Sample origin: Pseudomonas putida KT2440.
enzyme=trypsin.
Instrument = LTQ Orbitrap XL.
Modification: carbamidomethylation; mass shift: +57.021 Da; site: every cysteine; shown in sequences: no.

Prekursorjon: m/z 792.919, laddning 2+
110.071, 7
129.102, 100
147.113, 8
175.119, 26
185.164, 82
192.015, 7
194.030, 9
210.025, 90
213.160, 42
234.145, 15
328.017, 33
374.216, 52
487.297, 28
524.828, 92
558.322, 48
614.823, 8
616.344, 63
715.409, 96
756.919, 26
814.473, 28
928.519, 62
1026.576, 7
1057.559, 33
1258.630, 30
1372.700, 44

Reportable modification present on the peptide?
No modification to report.

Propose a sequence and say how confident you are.
LVNSNENVVEIAQR
Reliability: 0.99

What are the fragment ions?
y1	175.12
a2	185.16
b2	213.16
y3	374.22
y4	487.30
y5	616.34
y6	715.41
y7	814.47
y8	928.52
y9	1057.56
y11	1258.63
y12	1372.70

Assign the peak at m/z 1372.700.
The peak at m/z 1372.700 comes from y12, that is, the last 12 residues (NSNENVVEIAQR), charge 1+.